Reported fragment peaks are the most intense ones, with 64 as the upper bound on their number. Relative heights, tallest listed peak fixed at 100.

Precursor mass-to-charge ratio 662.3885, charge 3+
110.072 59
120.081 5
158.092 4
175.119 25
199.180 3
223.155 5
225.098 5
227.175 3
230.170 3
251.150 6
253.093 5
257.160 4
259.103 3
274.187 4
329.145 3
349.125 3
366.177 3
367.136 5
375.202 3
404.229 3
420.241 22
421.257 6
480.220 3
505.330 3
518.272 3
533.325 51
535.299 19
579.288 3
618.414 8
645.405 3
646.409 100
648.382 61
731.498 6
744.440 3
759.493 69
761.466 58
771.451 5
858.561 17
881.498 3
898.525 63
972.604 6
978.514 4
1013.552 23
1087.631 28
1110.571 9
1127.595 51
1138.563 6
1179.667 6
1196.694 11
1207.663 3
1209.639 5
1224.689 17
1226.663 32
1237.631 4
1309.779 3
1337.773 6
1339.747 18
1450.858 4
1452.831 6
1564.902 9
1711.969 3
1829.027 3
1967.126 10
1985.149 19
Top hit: (+304.21)-DLLLVNDHLLNFVR 99%
PTMs: a TMTpro tag on the N-terminus | Calculated mass: 1984.1430 Da | Protein match: Sister chromatid cohesion protein PDS5 homolog B (PDS5B, A0A9F2Q3E2) | Residues: 381-394 | Observed mass: 1984.144 Da
What each peak is: imm(H) 110.072, imm(F) 120.081, y1-NH3 158.092, y1 175.119, internal-LL-CO 199.180, internal-HL-CO 223.155, internal-DH-CO 225.098, internal-LL 227.175, internal-HL 251.150, internal-DH 253.093, y2-NH3 257.160, y2 274.187, internal-VND 329.145, internal-DHL 366.177, internal-NDH 367.136, internal-LNF 375.202, y3-NH3 404.229, b1 420.241, y3 421.257, internal-NDHL 480.220, a2 505.330, y4-NH3 518.272, b2 533.325, y4 535.299, a3 618.414, b3 646.409, y5 648.382, a4 731.498, y6-NH3 744.440, b4 759.493, y6 761.466, b5 858.561, y7-NH3 881.498, y7 898.525, b6 972.604, y8 1013.552, b7 1087.631, y9-NH3 1110.571, y9 1127.595, a8 1196.694, b8-NH3 1207.663, y10-NH3 1209.639, b8 1224.689, y10 1226.663, a9 1309.779, b9 1337.773, y11 1339.747, b10 1450.858, y12 1452.831, b11 1564.902, b12 1711.969, precursor 1985.149

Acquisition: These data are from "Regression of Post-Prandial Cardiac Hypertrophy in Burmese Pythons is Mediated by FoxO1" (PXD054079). The sample material stems from Python bivittatus. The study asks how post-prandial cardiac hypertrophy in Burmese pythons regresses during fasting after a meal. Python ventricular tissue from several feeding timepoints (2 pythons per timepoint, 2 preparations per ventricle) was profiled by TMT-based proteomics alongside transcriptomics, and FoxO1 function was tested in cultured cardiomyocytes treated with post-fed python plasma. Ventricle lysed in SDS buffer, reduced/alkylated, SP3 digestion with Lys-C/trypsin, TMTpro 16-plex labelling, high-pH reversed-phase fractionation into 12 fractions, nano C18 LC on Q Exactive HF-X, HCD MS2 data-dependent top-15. The sample: material: heart ventricle tissue; mixed: pooled feeding timepoints (TMT multiplex). enzyme=trypsin. Run on Q Exactive HF-X. The peak lists were processed by MaxQuant, which moves fragments of known charge to their 1+ m/z.